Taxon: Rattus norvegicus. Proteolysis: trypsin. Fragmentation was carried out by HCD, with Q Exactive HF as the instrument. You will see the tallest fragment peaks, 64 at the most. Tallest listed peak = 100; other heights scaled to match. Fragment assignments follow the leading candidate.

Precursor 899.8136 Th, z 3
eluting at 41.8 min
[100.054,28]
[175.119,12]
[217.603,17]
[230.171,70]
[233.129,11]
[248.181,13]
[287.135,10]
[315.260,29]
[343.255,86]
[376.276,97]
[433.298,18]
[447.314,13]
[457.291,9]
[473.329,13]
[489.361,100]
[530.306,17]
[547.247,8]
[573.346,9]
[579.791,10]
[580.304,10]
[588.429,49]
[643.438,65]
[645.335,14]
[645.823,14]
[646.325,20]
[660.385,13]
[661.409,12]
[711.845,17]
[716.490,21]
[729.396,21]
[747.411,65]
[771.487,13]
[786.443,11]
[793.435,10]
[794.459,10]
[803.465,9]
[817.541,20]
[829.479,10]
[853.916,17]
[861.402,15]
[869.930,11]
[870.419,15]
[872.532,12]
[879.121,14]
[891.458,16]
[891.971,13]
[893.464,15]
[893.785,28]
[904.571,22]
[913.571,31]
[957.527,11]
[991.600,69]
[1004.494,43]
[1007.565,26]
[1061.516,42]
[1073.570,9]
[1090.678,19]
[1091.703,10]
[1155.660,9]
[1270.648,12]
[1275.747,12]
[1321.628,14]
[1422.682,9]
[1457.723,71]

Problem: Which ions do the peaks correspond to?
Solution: whole tag (230.171); internal TGQ (287.135); a1 (315.260); b1 (343.255); y1 (376.276); y2 (489.361); b3 (573.346); y3 (588.429); internal PYTGQV (646.325); y4 (716.490); b5-H2O (729.396); b5 (747.411); y5 (817.541); y6 (904.571); y7 (991.600); b7 (1004.494); b8 (1061.516); y8 (1090.678); y10 (1275.747); b10 (1321.628); b11 (1422.682)

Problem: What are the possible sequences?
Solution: (tmt)-LTESSPC(cam)GPYTGQVSSTQVLK(tmt), probability 99%

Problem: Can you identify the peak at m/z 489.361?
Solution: You are looking at y2 at m/z 489.361, which corresponds to the last 2 residues (LK), charge 1+.

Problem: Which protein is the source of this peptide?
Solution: NRDE-2, necessary for RNA interference, domain containing (Nrde2, D3ZDR9), residues 907 to 927.

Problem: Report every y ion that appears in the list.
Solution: y1, y2, y3, y4, y5, y6, y7, y8 and y10.